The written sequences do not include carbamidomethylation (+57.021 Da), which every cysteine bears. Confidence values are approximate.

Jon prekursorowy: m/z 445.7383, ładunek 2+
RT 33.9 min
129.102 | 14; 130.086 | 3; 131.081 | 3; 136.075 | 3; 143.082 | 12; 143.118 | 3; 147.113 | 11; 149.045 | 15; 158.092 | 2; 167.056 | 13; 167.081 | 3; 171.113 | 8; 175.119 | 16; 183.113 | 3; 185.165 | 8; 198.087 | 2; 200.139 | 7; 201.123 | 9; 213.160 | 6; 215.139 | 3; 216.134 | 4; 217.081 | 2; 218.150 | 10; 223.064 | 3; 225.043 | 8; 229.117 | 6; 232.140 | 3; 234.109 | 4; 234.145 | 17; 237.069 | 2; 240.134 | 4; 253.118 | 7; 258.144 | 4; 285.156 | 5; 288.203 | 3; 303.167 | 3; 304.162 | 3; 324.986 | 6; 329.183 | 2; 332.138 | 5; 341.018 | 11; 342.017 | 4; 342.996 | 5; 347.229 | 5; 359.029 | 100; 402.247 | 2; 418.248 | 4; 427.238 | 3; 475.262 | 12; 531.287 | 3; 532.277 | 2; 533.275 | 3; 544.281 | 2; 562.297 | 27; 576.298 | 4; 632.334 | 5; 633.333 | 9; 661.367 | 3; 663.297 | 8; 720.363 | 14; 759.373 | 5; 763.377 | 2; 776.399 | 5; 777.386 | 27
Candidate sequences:
- LGSTGGVSGR, 0.99
Modifications: none
Chemical formula: C35H63N13O14
Monoisotopic mass: 889.4617 Da
Backbone bonds with an ion: 6 of 9
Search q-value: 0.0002
Protein's organism: Homo sapiens
Fragment assignments:
777.386 y9
175.119 y1
720.363 y8
475.262 y5
633.333 y7
171.113 b2
759.373 y9-18
240.134 b3-18
258.144 b3
143.118 a2
232.140 y2
158.092 y1-17

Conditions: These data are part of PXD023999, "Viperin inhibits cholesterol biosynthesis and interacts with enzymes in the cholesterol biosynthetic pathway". The sample was obtained from Homo sapiens. Conditions of this sample: strain: HEK293T; material: cells; genotype: 3x-FLAG-viperin overexpression; treatment: anti-FLAG pull-down; extract: anti-FLAG immunoprecipitation. The protease used was trypsin. Acquired on Orbitrap Fusion with HCD.